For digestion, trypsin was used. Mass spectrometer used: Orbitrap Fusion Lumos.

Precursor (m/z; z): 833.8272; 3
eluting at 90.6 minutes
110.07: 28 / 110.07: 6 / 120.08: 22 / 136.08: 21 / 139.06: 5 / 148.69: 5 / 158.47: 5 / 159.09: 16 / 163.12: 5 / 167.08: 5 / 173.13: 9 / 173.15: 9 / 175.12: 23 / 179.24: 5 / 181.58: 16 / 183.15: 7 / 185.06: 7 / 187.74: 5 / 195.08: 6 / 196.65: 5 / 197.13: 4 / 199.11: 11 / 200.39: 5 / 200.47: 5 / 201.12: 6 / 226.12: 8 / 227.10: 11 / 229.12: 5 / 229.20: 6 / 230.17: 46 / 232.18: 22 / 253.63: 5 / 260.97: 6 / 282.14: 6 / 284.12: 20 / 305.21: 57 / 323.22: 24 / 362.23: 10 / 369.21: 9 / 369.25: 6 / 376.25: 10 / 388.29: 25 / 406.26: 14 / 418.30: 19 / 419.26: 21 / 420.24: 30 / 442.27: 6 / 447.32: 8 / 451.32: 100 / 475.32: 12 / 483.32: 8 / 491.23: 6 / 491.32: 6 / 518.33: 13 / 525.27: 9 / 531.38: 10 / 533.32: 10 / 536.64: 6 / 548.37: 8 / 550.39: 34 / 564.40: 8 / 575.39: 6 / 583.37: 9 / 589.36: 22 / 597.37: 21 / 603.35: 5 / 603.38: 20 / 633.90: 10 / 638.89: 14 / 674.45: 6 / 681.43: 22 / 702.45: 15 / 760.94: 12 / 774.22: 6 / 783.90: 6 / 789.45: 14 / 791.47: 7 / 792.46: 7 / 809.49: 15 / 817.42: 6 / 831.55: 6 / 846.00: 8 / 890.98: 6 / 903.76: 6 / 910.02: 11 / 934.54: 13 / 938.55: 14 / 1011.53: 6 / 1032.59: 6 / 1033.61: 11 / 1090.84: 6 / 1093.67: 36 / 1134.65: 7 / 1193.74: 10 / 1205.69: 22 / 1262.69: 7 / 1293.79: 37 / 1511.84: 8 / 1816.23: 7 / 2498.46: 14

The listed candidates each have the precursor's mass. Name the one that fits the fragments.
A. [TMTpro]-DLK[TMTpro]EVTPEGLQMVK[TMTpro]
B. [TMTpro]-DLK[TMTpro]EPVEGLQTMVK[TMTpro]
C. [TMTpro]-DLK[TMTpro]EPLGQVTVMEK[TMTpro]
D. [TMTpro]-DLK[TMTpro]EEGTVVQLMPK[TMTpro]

Choose A, [TMTpro]-DLK[TMTpro]EVTPEGLQMVK[TMTpro]. The counts of b and y ions that match are 15 for A, 7 for B, 5 for C and 6 for D.

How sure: 99%
Peak identities:
284.12,internal PEG
305.21,intact tag
420.24,b1
451.32,y1
483.32,b3(2+)
525.27,internal PEGLQ
533.32,b2
550.39,y2
597.37,b5(2+)
603.35,y8(2+)
638.89,b6-H2O(2+)
681.43,y3
760.94,b8(2+)
789.45,b9(2+)
791.47,y4-H2O
792.46,y4-NH3
809.49,y4
846.00,b10(2+)
910.02,b11(2+)
1193.74,b5
1205.69,y8